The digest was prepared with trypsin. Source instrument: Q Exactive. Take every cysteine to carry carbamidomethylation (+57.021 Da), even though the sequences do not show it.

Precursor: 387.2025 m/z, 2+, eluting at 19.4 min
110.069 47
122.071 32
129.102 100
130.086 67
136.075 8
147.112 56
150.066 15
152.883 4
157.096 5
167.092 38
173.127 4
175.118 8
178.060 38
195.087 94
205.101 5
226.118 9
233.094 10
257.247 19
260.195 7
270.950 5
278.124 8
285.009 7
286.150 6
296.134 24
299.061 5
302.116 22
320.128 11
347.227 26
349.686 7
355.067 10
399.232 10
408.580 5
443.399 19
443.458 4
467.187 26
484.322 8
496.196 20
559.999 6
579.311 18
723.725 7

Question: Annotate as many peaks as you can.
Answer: 147.11 (y_1 +K); 260.20 (y_2 +L); 347.23 (y_3 +S); 579.31 (y_5 +TM); 195.09 (b_2 +GH); 296.13 (b_3 +T); 129.10 (y_1-H2O); 130.09 (y_1-NH3); 349.69 (y_6-H2O^2); 278.12 (b_3-H2O); 496.20 (b_5-H2O); 167.09 (a_2); 205.10 (internal TM-CO); 233.09 (internal TM); 302.12 (internal TMS-H2O); 320.13 (internal TMS); 110.07 (Imm-H)

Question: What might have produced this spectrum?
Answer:
1. GHTMSLK, very high